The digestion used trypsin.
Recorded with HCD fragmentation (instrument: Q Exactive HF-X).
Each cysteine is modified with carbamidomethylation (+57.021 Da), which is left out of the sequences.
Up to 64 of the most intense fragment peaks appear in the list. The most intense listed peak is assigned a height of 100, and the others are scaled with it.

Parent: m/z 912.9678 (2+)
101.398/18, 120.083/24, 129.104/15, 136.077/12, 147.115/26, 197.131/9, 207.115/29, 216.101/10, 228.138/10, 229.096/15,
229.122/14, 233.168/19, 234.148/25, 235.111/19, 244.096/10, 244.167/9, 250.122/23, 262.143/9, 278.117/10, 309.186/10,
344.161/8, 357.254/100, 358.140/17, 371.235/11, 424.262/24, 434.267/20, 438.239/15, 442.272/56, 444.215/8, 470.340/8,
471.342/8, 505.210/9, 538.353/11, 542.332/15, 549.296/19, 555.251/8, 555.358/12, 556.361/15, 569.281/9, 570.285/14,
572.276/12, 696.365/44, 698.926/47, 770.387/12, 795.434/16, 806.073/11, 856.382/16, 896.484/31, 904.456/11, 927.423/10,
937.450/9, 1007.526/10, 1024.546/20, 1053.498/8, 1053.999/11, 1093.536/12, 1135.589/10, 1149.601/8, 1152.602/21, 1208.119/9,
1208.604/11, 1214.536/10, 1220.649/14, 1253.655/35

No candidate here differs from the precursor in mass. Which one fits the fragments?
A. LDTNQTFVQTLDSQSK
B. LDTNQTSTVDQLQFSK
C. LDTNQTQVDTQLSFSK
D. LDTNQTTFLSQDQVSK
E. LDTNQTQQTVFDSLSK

Answer: E
Per candidate, the matched b and y ions number 7 for A, 7 for B, 8 for C, 8 for D and 13 for E.

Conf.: 99%
Fragment ions: 696.365 = y6+ | 1253.655 = y11+ | 896.484 = y8+ | 147.115 = y1+ | 234.148 = y2+ | 120.083 = Imm-F | 1152.602 = y10+ | 1024.546 = y9+ | 434.267 = y4+ | 549.296 = y5+ | 795.434 = y7+ | 129.104 = y1-H2O+ | 229.122 = b2+ | 572.276 = b5+ | 904.456 = precursor-NH3++ | 1007.526 = y9-NH3+ | 1135.589 = y10-NH3+ | 344.161 = internal TNQ | 555.251 = b5-NH3+ | 444.215 = b4+